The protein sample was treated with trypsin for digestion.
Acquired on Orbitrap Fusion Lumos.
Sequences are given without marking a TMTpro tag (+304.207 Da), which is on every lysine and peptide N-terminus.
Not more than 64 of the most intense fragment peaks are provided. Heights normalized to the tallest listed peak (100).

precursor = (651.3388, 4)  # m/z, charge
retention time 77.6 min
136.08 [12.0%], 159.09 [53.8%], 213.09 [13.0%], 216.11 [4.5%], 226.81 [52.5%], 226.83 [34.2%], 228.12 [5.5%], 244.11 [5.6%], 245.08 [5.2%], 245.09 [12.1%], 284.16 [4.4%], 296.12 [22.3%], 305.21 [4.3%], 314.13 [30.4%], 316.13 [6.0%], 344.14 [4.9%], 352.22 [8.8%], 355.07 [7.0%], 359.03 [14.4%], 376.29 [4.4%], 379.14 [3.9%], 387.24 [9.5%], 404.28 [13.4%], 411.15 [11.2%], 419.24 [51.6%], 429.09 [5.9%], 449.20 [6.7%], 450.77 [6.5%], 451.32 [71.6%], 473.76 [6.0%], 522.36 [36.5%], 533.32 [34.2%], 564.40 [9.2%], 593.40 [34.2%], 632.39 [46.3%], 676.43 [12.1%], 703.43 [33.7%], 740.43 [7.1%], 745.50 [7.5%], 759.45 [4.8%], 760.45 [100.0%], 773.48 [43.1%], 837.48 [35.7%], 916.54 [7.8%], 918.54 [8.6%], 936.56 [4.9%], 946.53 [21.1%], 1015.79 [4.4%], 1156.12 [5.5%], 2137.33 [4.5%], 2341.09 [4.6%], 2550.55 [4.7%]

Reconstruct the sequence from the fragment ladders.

For the precursor at m/z 651.3388 in charge state 4+, the neutral mass is 2601.326 Da.

y fragments, read from the C-terminus, starting with one water and one proton (19.018):
y1 451.32: +432.30 = K(+304.21)
y2 522.36: +71.04 = A
y3 593.40: +71.04 = A
y4 740.43: +147.03 = M(+15.99)
y5 837.48: +97.05 = P
Gap between the last y ion and the whole peptide (MH+): 1764.85 = a gap that this step does not resolve

b-ion series, N-terminus onward, starting at 1.007 (a proton):
b1 404.28: +403.27 = V with the terminal +304.21
b2 533.32: +129.04 = E
b3 632.39: +99.07 = V
b4 703.43: +71.04 = A
b5 760.45: +57.02 = G
b6 946.53: +186.08 = W

b 946.53 plus y 837.48 differs from the neutral mass plus two protons by 819.33 = a gap that this step does not resolve

Sequence with mass gaps: VEVAGW[gap 819.33]PM(ox)AAK.

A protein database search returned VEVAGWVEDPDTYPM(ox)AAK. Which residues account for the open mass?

The gap of 819.33 is VEDPDTY, calculated 819.329.
Whole peptide: calculated 2601.328 Da, measured 2601.326.

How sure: firm
Peaks accounted for:
y1 451.32
y2 522.36
y3 593.40
y4 740.43
y5 837.48
y5^2 419.24
b1 404.28
b2 533.32
b3 632.39
b4 703.43
b5 760.45
b6 946.53
y4-64 676.43
y5-64 773.48
y5-64^2 387.24
a1 376.29
a6 918.54
int. DP 213.09
int. GW-28 216.11
int. GW 244.11
int. ED 245.08
int. PM(ox) 245.09
int. PDT-18 296.12
int. PDT 314.13
int. PM(ox)A 316.13
int. VED 344.14
imm Y 136.08
imm W 159.09
cleaved tag 305.21